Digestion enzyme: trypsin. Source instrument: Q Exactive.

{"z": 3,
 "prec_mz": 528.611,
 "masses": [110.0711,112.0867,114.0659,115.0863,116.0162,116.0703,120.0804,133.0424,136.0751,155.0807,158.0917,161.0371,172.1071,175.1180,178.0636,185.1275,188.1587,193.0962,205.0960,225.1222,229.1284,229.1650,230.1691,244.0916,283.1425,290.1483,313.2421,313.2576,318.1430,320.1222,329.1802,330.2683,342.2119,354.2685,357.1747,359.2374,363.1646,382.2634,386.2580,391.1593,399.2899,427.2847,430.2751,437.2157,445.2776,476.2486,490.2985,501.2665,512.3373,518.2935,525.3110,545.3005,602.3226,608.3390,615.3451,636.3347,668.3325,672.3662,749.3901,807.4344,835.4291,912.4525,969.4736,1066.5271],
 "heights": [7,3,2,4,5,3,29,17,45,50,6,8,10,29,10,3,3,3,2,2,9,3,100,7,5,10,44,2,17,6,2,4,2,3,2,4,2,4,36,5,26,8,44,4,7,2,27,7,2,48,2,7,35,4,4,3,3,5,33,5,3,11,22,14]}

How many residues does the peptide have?
Its length is 12 residues.

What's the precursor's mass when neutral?
1582.811 Da. Working: subtract the proton mass 1.00728 from the m/z, then multiply by 3.

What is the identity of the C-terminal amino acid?
The residue is arginine (R).

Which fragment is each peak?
{"175.1180": "y1 +R", "359.2374": "y3 +IA", "430.2751": "y4 +A", "545.3005": "y5 +D", "602.3226": "y6 +G", "749.3901": "y7 +F", "912.4525": "y8 +Y", "969.4736": "y9 +G", "1066.5271": "y10 +P", "518.2935": "b2 +C[+57.0215]K[+229.1629]", "615.3451": "b3 +P", "672.3662": "b4 +G", "835.4291": "b5 +Y", "158.0917": "y1-NH3", "229.1284": "y2-NH3", "342.2119": "y3-NH3", "501.2665": "b2-NH3", "133.0424": "a1", "490.2985": "a2", "807.4344": "a5", "155.0807": "PG internal", "185.1275": "AI internal", "205.0960": "FG internal", "244.0916": "GDA internal", "318.1430": "PGY internal", "320.1222": "FGD internal", "357.1747": "GDAI internal", "391.1593": "FGDA internal", "512.3373": "K[+229.1629]PG internal", "112.0867": "immonium R-NH3", "120.0804": "immonium F", "136.0751": "immonium Y", "230.1691": "cleaved tag"}

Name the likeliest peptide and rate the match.
C[+57.0215]K[+229.1629]PGYFGDAIAR
Match probability: 99%

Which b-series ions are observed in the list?
b2, b3, b4 and b5.

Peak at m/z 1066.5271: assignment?
You are looking at y10 at m/z 1066.5271, which corresponds to the last 10 residues (PGYFGDAIAR), charge 1+.

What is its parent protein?
Laminin subunit beta-1 (NEMVEDRAFT_v1g187372, A7S9X8), residues 997 to 1008.